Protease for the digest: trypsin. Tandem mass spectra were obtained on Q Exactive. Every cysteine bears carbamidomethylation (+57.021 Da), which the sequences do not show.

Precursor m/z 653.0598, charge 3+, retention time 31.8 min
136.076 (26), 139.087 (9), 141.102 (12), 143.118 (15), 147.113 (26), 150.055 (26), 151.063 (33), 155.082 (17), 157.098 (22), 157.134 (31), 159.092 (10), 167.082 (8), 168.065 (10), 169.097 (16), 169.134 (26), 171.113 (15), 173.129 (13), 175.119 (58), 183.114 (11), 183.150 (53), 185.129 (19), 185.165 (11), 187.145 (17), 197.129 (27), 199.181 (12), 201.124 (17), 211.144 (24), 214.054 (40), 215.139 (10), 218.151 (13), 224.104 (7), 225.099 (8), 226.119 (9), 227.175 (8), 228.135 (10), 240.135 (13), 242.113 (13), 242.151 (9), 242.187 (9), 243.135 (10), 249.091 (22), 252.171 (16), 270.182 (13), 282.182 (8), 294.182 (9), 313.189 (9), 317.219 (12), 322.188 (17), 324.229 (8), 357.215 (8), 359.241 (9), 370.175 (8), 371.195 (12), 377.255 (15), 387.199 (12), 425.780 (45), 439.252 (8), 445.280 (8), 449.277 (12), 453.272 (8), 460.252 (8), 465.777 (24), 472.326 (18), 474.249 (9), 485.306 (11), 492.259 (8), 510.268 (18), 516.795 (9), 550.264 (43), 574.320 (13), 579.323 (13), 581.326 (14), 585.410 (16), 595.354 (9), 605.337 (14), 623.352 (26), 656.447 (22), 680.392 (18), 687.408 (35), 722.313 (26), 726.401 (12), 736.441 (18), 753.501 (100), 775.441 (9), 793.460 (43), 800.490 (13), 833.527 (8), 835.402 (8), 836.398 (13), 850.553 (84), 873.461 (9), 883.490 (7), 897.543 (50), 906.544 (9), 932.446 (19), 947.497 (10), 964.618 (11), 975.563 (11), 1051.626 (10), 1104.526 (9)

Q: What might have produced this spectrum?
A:
* IAHSTLLGLSNPPAILLAR | 0.99

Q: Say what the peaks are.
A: 175.12 (y1) | 359.24 (y3) | 472.33 (y4) | 585.41 (y5) | 656.45 (y6) | 753.50 (y7) | 377.26 (y7++) | 850.55 (y8) | 425.78 (y8++) | 1051.63 (y10) | 185.13 (b2) | 322.19 (b3) | 510.27 (b5) | 623.35 (b6) | 736.44 (b7) | 793.46 (b8) | 906.54 (b9) | 833.53 (y8-NH3) | 492.26 (b5-H2O) | 605.34 (b6-H2O) | 775.44 (b8-H2O) | 975.56 (b10-H2O) | 157.13 (a2) | 595.35 (a6) | 282.18 (int. PAI)

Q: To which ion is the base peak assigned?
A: m/z 753.501 is y7: the last 7 residues (PAILLAR), charge 1+.